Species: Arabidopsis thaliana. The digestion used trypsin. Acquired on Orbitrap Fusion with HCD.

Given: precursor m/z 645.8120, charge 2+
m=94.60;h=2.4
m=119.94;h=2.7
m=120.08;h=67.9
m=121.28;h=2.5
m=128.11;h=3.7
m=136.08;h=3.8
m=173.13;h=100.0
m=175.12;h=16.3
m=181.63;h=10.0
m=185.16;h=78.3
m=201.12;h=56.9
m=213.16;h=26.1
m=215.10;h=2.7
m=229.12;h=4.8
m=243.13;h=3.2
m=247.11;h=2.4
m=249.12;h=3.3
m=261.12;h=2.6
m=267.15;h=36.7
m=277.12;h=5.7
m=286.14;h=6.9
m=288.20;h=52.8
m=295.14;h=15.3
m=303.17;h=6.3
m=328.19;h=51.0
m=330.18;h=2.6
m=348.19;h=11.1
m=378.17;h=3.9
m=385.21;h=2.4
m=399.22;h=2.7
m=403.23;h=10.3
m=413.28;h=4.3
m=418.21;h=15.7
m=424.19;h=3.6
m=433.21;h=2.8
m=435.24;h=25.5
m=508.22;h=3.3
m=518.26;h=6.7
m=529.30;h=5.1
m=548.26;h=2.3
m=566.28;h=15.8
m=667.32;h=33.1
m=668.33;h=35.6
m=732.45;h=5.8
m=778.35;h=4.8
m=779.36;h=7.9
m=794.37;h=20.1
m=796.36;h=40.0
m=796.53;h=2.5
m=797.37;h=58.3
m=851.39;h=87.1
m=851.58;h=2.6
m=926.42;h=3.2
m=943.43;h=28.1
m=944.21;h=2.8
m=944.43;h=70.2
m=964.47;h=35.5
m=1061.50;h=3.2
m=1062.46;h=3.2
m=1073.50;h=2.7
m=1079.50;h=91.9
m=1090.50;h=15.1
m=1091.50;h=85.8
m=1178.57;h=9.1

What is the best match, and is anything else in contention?
SIFFETMPYR
Estimated confidence: 99%

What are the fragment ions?
173.13 = a2+, 120.08 = immonium F, 201.12 = b2+, 796.36 = y6+, 667.32 = y5+, 943.43 = y7+, 435.24 = y3+, 175.12 = y1+, 566.28 = y4+, 418.21 = y3-NH3+, 1090.50 = y8+, 348.19 = b3+, 778.35 = y6-H2O+, 378.17 = FET internal, 136.08 = immonium Y, 424.19 = FFE internal, 926.42 = y7-NH3+, 330.18 = b3-H2O+, 548.26 = y4-H2O+

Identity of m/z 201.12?
The ion at m/z 201.12 is b2+, corresponding to the first 2 residues (SI), charge 1+.

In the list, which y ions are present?
y1, y3, y4, y5, y6, y7 and y8.

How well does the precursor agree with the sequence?
By calculation the m/z is 645.8130, which means an error of -1.5 ppm.

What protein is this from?
Serine hydroxymethyltransferase 1, mitochondrial (SHM1, Q9SZJ5), residues 193 to 202; the same sequence is also encoded elsewhere (other genes: 4).